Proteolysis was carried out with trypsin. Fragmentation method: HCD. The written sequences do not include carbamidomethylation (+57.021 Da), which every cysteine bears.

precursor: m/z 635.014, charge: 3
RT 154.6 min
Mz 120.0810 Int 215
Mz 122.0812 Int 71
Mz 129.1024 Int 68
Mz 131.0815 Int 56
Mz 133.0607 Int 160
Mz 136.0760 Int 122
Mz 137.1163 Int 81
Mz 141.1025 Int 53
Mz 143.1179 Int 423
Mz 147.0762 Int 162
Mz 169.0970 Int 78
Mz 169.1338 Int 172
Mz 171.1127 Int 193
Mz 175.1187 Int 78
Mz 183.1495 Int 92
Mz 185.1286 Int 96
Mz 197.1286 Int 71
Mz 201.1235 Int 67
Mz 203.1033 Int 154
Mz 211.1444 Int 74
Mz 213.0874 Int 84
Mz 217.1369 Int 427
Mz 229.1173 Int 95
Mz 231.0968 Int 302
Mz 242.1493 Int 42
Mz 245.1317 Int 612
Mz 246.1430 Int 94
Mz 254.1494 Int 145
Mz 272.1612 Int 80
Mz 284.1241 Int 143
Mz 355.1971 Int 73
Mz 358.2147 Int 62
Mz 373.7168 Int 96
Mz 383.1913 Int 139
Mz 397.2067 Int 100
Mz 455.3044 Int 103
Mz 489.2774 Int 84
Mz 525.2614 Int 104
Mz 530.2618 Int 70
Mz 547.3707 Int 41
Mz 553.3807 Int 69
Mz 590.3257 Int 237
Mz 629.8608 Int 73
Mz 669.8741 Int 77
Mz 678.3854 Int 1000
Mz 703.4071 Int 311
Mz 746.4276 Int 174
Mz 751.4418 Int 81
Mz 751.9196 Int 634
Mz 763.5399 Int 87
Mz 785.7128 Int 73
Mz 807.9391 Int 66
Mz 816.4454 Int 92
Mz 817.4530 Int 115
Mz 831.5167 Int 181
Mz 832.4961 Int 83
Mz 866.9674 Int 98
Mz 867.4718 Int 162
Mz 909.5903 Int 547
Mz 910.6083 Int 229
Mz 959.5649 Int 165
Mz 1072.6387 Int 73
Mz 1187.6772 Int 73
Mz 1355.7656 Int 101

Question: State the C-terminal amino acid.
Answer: R, that is, arginine.

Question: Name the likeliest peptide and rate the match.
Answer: GLTEFPADLQKLTSNLR
How sure: confident

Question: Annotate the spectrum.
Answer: 120.0810 -> F immonium | 141.1025 -> int(PA-CO) | 143.1179 -> a2 | 169.0970 -> int(PA) | 171.1127 -> b2 | 175.1187 -> y1 | 201.1235 -> int(DL-CO) | 203.1033 -> int(TE-CO) | 213.0874 -> int(TE-H2O) | 229.1173 -> int(DL) | 231.0968 -> int(TE) | 242.1493 -> int(LQ) | 254.1494 -> b3-H2O | 272.1612 -> b3 | 284.1241 -> int(PAD) | 383.1913 -> b4-H2O | 397.2067 -> int(PADL) | 489.2774 -> y4 | 530.2618 -> b5-H2O | 590.3257 -> y5 | 629.8608 -> y11++ | 669.8741 -> y12-NH3++ | 678.3854 -> y12++ | 703.4071 -> y6 | 751.9196 -> y13++ | 816.4454 -> y14++ | 866.9674 -> y15++ | 867.4718 -> y15++ isotope | 959.5649 -> y8 | 1072.6387 -> y9 | 1187.6772 -> y10 | 1355.7656 -> y12

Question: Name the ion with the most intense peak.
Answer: The m/z 678.3854 peak is y12++, meaning the last 12 residues (PADLQKLTSNLR), charge 2+.